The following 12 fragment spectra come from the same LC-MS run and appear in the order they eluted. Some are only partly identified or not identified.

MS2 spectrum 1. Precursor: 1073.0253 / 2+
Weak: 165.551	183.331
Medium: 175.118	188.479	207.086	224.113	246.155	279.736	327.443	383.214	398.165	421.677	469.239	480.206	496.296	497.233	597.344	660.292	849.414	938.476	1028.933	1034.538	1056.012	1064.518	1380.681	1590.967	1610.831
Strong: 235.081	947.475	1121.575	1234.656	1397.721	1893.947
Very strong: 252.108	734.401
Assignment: HNPGENVYISK(+57.02)DHTLHAR (70%)
Ion assignments: y1 175.118; y2 246.155; y3 383.214; y4 496.296; y5 597.344; y6 734.401; y8 1034.538; y9 1121.575; y10 1234.656; y11 1397.721; y13 1610.831; y16 1893.947; y16^2+ 947.475; b2 252.108; y16-H2O^2+ 938.476; b2-NH3 235.081; a2 224.113; precursor-NH3^2+ 1064.518; internal NPGE 398.165; internal PGENV 497.233; internal PGENVY 660.292

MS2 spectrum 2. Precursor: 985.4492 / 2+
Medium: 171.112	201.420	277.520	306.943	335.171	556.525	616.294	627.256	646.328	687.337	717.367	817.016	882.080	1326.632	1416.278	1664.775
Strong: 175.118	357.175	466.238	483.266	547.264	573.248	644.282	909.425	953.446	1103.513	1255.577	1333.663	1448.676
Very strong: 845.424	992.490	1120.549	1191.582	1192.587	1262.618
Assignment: (+42.01)-KADTDAAAQFGAAYPM(+15.99)GAR (35%)
Ion assignments: y1 175.118; y5 547.264; y9 909.425; y12 1255.577; y13 1326.632; b1 171.112; b3 357.175; b5 573.248; b6 644.282; y5-CH4SO 483.266; y6-CH4SO 646.328; y7-CH4SO 717.367; y9-CH4SO 845.424; y10-CH4SO 992.490; y11-CH4SO 1120.549; y12-CH4SO 1191.582; y13-CH4SO 1262.618; y14-CH4SO 1333.663; b6-NH3 627.256; a6 616.294; y12-CH4SO isotope 1192.587

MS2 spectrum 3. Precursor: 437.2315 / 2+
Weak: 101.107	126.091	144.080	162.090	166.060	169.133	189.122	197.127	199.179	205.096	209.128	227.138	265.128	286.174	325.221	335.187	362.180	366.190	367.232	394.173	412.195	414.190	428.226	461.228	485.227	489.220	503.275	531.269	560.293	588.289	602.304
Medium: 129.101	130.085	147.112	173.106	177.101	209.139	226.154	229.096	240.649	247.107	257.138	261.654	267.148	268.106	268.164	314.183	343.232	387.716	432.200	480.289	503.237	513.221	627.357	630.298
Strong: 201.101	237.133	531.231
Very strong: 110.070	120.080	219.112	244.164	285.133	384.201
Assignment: (+42.01)-GFFHVPK (80%)
Ion assignments: y1 147.112; y2 244.164; y3 343.232; y4 480.289; y4^2+ 240.649; y5 627.357; y5^2+ 314.183; y6^2+ 387.716; b2 247.107; b3 394.173; b4 531.231; b5 630.298; y1-H2O 129.101; y1-NH3 130.085; y2-H2O 226.154; y2-NH3 227.138; y3-H2O 325.221; b2-H2O 229.096; b4-H2O 513.221; a2 219.112; a4 503.237; a5 602.304; precursor-H2O^2+ 428.226; internal VP-CO 169.133; internal VP 197.127; internal HV-CO 209.139; internal HV 237.133; internal FH-CO 257.138; internal FH 285.133; internal FHV 384.201; internal FFH 432.200; internal FFHV 531.269; imm(K) 101.107; imm(H) 110.070; imm(F) 120.080

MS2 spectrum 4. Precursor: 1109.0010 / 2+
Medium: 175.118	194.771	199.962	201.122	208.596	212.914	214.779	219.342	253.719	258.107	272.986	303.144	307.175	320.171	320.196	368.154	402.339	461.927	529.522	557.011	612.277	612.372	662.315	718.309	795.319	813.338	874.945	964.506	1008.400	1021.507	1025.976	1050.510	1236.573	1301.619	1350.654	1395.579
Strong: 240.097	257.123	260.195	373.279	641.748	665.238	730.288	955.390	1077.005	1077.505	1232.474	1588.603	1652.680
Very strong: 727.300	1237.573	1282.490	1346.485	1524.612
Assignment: YRYEN(+0.98)NNM(+15.99)EDLEQQLIK (95%)
Chemical formula: C94H145N25O35S
Species: Flavobacterium johnsoniae
Ion assignments: y2 260.195; y3 373.279; b2 320.171; b4 612.277; b5 727.300; b7 955.390; b10 1346.485; b11^2+ 730.288; b12 1588.603; y5-NH3 612.372; b2-NH3 303.144; b10-CH4SO 1282.490; b10-NH3^2+ 665.238; b11-CH4SO 1395.579; b12-CH4SO 1524.612; b13-CH4SO 1652.680; precursor-CH4SO^2+ 1077.005; precursor-CH4SO^2+ isotope 1077.505

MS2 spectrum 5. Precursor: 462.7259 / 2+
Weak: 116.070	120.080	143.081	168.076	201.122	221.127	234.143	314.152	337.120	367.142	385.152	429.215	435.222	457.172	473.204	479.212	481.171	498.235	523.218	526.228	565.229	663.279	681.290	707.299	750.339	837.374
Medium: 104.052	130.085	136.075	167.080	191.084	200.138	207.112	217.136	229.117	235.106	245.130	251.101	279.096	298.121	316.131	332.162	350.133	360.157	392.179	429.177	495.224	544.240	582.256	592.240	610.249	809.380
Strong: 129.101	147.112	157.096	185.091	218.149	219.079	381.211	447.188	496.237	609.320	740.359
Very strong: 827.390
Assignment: PSMLDYAK (99%)
Chemical formula: C41H65N9O13S
Species: Flavobacterium johnsoniae
Peptide ends: one end was not made by the enzyme
Ion assignments: y1 147.112; y2 218.149; y3 381.211; y4 496.237; y5 609.320; y6 740.359; y7 827.390; b2 185.091; b3 316.131; b4 429.215; b5 544.240; b6 707.299; y1-H2O 129.101; y1-NH3 130.085; y2-H2O 200.138; y2-NH3 201.122; y4-NH3 479.212; y7-H2O 809.380; b2-H2O 167.080; b3-H2O 298.121; b5-H2O 526.228; a2 157.096; internal SM-CO 191.084; internal YA-CO 207.112; internal ML-CO 217.136; internal SM 219.079; internal LD 229.117; internal YA 235.106; internal ML 245.130; internal DY-CO 251.101; internal DY 279.096; internal SML-H2O 314.152; internal SML 332.162; internal DYA 350.133; internal MLD 360.157; internal LDY 392.179; internal SMLD 447.188; internal MLDY 523.218; imm(M) 104.052; imm(Y) 136.075

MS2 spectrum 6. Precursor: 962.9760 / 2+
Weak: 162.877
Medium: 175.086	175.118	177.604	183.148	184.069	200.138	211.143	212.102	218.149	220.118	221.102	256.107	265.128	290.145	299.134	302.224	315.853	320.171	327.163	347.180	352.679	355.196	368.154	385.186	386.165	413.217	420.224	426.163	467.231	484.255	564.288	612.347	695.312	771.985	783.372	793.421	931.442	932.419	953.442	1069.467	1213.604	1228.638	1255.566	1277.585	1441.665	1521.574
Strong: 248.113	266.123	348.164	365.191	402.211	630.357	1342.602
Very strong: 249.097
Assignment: QHVFEAATTFYPLW(+15.99)AK (75%)
Ion assignments: y2 218.149; y3 420.224; y5 630.357; y6 793.421; b2 266.123; b3 365.191; b7 783.372; y2-H2O 200.138; y3-H2O 402.211; b2-H2O 248.113; b2-NH3 249.097; b3-H2O 347.180; b3-NH3 348.164; b6-NH3 695.312; b11-H2O 1277.585; internal PL-CO 183.148; internal PL 211.143; internal PLW(+15.99) 413.217; internal PLW(+15.99)A 484.255

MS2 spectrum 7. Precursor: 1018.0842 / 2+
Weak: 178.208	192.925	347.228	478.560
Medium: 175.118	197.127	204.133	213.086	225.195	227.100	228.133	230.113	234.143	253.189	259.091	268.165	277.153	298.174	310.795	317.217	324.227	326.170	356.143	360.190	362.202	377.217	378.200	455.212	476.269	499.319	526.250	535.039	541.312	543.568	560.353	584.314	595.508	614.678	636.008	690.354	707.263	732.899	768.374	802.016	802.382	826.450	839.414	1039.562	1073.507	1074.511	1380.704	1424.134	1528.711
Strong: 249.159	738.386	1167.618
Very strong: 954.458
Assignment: (+26.02)-LLAVHHENVQPDILILGK (85%)
Species: Flavobacterium johnsoniae
Ion assignments: y2 204.133; y3 317.217; b2 253.189; b3 324.227; b5 560.353; b7 826.450; b9 1039.562; b10 1167.618; b10^2+ 584.314; b12^2+ 690.354; b13-NH3^2+ 738.386; a2 225.195; internal PDI 326.170

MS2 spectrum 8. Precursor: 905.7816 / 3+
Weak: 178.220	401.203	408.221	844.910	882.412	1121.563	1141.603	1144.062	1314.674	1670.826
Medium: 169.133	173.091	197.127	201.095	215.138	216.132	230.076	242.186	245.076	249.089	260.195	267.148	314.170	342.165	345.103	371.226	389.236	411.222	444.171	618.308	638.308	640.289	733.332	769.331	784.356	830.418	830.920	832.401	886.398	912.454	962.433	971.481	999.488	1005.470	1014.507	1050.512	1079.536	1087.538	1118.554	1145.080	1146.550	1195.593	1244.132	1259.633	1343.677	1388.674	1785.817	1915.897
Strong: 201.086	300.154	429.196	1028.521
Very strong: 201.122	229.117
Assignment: DLAEIFSK(+57.02)EEFHALPVVDNDELK (40%) / DLAEIFSKEEFH(+57.02)ALPVVDNDELK (30%)
Too few site-determining ions to place the modification firmly.
Ion assignments for the first candidate: y2 260.195; y3 389.236; y5 618.308; y6 733.332; y7 832.401; y9 1028.521; y10 1141.603; y18^2+ 1087.538; b2 229.117; b3 300.154; b4 429.196; y2-H2O 242.186; y3-H2O 371.226; a2 201.122; a4 401.203; internal PV-CO 169.133; internal AE-CO 173.091; internal PV 197.127; internal AE 201.086; internal DN 230.076; internal DE 245.076; internal LAE 314.170; internal DND 345.103; internal PVVD 411.222; internal VDND 444.171; internal PVVDND 640.289

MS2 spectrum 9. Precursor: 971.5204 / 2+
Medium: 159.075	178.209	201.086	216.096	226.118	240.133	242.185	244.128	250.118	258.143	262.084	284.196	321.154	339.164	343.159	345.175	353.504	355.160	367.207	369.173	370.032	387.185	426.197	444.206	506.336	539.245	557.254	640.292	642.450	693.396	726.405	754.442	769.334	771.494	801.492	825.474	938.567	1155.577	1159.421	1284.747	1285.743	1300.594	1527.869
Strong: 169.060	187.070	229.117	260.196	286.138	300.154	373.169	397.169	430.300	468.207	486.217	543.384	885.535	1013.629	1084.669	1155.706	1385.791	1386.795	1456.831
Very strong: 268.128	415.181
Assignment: (+42.01)-GSVEAATEAAKNEVLGLLK (55%)
Ion assignments: y2 260.196; y4 430.300; y5 543.384; y6 642.450; y7 771.494; y8 885.535; y9 1013.629; y10 1084.669; y11 1155.706; y12 1284.747; y13 1385.791; y13^2+ 693.396; y14 1456.831; y15 1527.869; b2 187.070; b3 286.138; b4 415.181; b5 486.217; b6 557.254; b13 1300.594; y2-H2O 242.185; b2-H2O 169.060; b3-H2O 268.128; b4-H2O 397.169; b5-H2O 468.207; b6-H2O 539.245; b7-H2O 640.292; b8-H2O 769.334; a2 159.075; a3 258.143; a4 387.185; internal EA 201.086; internal AAT-H2O 226.118; internal VE 229.117; internal AAT 244.128; internal LGL 284.196; internal VEA 300.154; internal NEV 343.159; internal EAAT 373.169; y12 isotope 1285.743; y13 isotope 1386.795

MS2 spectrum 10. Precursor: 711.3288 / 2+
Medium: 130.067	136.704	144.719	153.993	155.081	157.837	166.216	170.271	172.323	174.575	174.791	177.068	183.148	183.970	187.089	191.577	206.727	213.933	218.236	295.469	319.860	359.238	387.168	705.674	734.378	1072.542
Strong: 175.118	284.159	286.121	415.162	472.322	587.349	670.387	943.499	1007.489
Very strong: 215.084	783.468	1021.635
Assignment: (+26.02)-MGAEC(+57.02)IM(+15.99)DLLAR (90%)
Species: Flavobacterium johnsoniae
Ion assignments: y1 175.118; y3 359.238; y4 472.322; y5 587.349; y6 734.378; y8 1007.489; b2 215.084; b3 286.121; b4 415.162; y6-CH4SO 670.387; y7-CH4SO 783.468; y8-CH4SO 943.499; y9-CH4SO 1072.542; a1 130.067; a2 187.089; a4 387.168

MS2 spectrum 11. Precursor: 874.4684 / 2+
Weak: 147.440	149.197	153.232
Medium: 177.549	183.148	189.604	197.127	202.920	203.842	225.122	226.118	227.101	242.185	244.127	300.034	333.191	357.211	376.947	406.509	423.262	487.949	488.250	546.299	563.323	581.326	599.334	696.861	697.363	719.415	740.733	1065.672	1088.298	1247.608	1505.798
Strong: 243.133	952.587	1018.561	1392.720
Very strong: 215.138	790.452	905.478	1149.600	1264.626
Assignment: EIIKDMIDAGVNVFR(+28.03) (85%)
Chemical formula: C78H130N20O23S
Species: Flavobacterium johnsoniae
Ion assignments: y4 563.323; y6 719.415; y7 790.452; y8 905.478; y9 1018.561; y10 1149.600; y11 1264.626; y12 1392.720; y12^2+ 696.861; y13 1505.798; b2 243.133; b5 599.334; y2-NH3 333.191; y4-NH3 546.299; y11-NH3 1247.608; b2-H2O 225.122; b5-H2O 581.326; a2 215.138; internal IK 242.185; internal KD 244.127; internal IKD 357.211; internal IKDM 488.250; y12^2+ isotope 697.363

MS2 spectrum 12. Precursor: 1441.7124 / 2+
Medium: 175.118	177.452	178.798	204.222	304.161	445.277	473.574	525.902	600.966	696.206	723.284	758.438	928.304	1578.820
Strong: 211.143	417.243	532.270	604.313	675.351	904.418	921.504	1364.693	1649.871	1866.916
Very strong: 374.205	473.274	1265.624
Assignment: (+26.02)-LAYVMAGGDLSEATLVSEQYLLDIER (90%)
Species: Flavobacterium johnsoniae
Ion assignments: y1 175.118; y2 304.161; y3 417.243; y4 532.270; y6 758.438; y7 921.504; y10 1265.624; y11 1364.693; y13 1578.820; y14 1649.871; b2 211.143; b3 374.205; b4 473.274; b5 604.313; b6 675.351; b9 904.418; a4 445.277

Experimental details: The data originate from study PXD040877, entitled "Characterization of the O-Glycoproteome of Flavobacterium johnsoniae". The origin of the sample is Flavobacterium johnsoniae UW101. Experimental condition: strain: UW101; material: soluble fraction; extract: SDS-PAGE gel bands, trypsin digest. Protein cleavage by trypsin. Data were collected on Orbitrap Fusion Lumos.